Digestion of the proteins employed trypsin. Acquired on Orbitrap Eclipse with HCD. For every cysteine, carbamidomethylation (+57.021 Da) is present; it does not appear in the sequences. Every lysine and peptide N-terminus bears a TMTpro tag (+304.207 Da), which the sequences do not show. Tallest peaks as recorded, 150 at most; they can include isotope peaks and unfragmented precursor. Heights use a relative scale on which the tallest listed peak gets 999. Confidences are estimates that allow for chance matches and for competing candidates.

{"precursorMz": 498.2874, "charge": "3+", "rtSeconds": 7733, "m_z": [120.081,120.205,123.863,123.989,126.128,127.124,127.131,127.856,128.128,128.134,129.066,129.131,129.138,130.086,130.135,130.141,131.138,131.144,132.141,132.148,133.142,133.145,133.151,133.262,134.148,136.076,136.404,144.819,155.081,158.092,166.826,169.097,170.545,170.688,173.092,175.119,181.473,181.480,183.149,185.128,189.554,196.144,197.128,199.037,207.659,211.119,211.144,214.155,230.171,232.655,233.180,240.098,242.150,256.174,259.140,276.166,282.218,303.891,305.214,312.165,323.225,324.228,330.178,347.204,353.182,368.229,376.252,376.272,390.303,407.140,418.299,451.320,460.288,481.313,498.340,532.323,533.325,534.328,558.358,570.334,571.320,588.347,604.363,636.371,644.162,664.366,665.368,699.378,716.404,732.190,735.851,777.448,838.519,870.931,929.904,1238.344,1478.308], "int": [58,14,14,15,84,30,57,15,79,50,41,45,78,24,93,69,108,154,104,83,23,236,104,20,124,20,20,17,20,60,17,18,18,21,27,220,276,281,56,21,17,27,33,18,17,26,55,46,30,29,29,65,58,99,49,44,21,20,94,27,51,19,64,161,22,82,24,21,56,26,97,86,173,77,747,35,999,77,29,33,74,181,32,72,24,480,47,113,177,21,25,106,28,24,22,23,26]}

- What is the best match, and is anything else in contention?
  LDMLQQIATR (99%)

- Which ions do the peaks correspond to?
  175.12 y1, 276.17 y2, 347.20 y3, 460.29 y4, 588.35 y5, 716.40 y6, 418.30 b1, 533.33 b2, 664.37 b3, 777.45 b4, 158.09 y1-NH3, 259.14 y2-NH3, 330.18 y3-NH3, 570.33 y5-H2O, 571.32 y5-NH3, 699.38 y6-NH3, 390.30 a1, 636.37 a3, 155.08 internal AT-H2O, 173.09 internal AT, 185.13 internal IA, 214.16 internal LQ-CO, 242.15 internal LQ, 305.21 tag ion, 126.13 tag reporter, 127.12 tag reporter, 127.13 tag reporter, 128.13 tag reporter, 128.13 tag reporter, 129.13 tag reporter, 129.14 tag reporter, 130.14 tag reporter, 130.14 tag reporter, 131.14 tag reporter, 131.14 tag reporter, 132.14 tag reporter, 132.15 tag reporter, 133.14 tag reporter, 133.15 tag reporter, 133.15 tag reporter, 134.15 tag reporter, 534.33 b2 13C, 665.37 b3 13C